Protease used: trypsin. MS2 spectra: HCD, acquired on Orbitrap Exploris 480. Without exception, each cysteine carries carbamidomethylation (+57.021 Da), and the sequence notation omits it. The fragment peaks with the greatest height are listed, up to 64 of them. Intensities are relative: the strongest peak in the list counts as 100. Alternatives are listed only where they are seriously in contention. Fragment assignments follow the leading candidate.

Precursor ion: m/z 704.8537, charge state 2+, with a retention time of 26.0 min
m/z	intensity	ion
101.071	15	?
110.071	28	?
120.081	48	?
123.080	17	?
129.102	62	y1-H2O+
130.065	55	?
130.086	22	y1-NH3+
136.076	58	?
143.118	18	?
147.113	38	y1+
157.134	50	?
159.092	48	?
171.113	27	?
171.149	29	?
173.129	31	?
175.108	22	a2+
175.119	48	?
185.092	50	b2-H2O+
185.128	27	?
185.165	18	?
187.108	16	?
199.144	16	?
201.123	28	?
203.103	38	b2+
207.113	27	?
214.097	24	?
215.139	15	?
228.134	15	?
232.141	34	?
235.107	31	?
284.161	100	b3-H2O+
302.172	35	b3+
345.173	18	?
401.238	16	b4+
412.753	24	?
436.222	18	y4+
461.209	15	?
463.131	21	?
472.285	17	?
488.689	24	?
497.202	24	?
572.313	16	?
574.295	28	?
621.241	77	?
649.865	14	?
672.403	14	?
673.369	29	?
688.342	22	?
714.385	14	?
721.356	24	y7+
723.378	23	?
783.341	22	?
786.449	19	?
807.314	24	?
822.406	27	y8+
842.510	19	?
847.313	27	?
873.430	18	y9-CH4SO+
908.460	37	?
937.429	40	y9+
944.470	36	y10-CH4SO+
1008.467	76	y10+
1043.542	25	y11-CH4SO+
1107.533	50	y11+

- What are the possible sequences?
  TTVVADTGDIAAM(+15.99)K [99%]